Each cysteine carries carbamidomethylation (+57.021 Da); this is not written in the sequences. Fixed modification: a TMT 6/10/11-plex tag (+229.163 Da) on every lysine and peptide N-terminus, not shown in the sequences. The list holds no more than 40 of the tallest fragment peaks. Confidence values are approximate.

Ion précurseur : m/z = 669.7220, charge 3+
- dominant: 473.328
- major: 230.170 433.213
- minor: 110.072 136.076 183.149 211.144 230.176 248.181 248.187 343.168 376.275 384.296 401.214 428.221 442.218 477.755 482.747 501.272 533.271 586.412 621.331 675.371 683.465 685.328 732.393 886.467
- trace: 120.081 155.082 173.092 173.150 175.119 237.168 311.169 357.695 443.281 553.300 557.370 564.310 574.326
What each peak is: 473.328 y2; 230.170 intact tag; 433.213 b7-18^2; 376.275 y1; 683.465 y4; 110.072 imm H; 533.271 b9-18^2; 183.149 int LP-28; 343.168 b5^2; 685.328 b5; 621.331 b5-64; 442.218 b7^2; 211.144 int LP; 482.747 b8-18^2; 586.412 y3; 237.168 y2^2; 155.082 int GP; 564.310 b4-64; 173.092 int TA
Top candidate: M(+15.99)HGGGPTVTAGLPLPK (confidence 90%)
Modifications: oxidation on M1; Chemical formula: C84[13C]8H153N21[15N]2O24S; Theoretical neutral mass: 2006.1389 Da; Precursor mass error: +2.6 ppm; Backbone bonds with an ion: 6 of 15; Source protein: C-1-tetrahydrofolate synthase, cytoplasmic (MTHFD1, P11586); Protein's organism: Homo sapiens; Order not shown by the fragments: M1-G5, P6-T7, V8-L12

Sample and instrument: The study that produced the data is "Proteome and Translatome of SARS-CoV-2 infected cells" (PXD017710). Organism: Homo sapiens. Recorded for this sample: run type: fraction series; material: cells; fraction: 6. Digest: trypsin. Data were collected with HCD fragmentation on Q Exactive HF.